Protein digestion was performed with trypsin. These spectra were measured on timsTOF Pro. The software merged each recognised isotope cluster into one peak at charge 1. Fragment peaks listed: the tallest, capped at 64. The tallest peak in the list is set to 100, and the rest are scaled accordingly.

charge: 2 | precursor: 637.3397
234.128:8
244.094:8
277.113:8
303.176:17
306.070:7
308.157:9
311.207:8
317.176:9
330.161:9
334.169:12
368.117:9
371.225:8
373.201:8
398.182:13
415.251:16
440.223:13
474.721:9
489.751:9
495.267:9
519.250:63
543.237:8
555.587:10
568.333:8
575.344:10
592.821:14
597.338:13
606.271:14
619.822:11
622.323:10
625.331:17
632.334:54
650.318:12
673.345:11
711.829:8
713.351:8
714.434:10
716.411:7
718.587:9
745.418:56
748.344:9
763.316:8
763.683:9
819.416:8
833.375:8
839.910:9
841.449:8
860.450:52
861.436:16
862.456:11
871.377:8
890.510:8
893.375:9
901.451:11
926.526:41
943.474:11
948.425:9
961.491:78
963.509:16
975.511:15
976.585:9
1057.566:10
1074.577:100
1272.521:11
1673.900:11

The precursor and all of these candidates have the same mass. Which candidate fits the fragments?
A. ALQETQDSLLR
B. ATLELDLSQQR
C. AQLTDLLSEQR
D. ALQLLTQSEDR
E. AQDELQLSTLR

Answer: C

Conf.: 0.99
Fragment ions:
ion	m/z
y2	303.176
y4	519.250
y5	632.334
y6	745.418
y7	860.450
y8	961.491
y9	1074.577
y5-NH3++	308.157
y8-H2O	943.474
y10-H2O++	592.821